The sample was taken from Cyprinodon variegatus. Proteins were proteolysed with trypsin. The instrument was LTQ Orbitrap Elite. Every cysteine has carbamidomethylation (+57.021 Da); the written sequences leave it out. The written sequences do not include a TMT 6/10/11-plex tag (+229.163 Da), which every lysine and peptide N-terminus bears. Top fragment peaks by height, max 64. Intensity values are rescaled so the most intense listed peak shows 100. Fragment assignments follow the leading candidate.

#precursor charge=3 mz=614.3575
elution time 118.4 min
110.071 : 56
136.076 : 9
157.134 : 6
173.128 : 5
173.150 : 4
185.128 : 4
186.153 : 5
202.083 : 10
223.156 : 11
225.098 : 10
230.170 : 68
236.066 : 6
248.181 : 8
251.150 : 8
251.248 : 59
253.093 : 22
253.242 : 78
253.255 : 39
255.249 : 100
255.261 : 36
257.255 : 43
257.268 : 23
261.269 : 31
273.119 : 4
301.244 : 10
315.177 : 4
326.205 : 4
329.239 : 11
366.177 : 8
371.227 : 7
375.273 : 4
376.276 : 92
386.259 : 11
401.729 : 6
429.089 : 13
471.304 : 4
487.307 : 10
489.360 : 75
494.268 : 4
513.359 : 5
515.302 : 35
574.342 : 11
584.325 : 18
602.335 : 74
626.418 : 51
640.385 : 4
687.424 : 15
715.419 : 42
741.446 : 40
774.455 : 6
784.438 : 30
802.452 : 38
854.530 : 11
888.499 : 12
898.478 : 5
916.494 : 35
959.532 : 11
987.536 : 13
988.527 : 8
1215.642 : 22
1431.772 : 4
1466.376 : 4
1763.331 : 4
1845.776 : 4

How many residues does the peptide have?
Residue count: 13.

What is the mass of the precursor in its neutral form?
The neutral mass is 1840.051 Da, from (m/z − 1.00728) × 3.

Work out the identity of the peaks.
110.071 (immonium H), 157.134 (int. AI-CO), 185.128 (int. AI), 202.083 (int. SN), 223.156 (int. HI-CO), 225.098 (int. DH-CO), 230.170 (intact tag), 251.150 (int. HI), 253.093 (int. DH), 273.119 (int. SNA), 301.244 (a1), 329.239 (b1), 366.177 (int. IDH), 371.227 (y4(2+)), 376.276 (y1), 386.259 (b2), 487.307 (a3), 489.360 (y2), 515.302 (b3), 574.342 (a4), 584.325 (b4-H2O), 602.335 (b4), 626.418 (y3), 687.424 (a5), 715.419 (b5), 741.446 (y4), 774.455 (a6), 784.438 (b6-H2O), 802.452 (b6), 854.530 (y5), 888.499 (a7), 898.478 (b7-H2O), 916.494 (b7), 959.532 (a8), 987.536 (b8), 1215.642 (b10)

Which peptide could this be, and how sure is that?
VGESLSNAIDHIK
Assignment confidence: 99%

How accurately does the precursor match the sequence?
Error in ppm: +2.5 (calculated m/z 614.3559).

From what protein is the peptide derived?
Apolipoprotein A-II (A0A3Q2DAA4), residues 154 to 166.

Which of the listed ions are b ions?
b1, b2, b3, b4, b5, b6, b7, b8 and b10.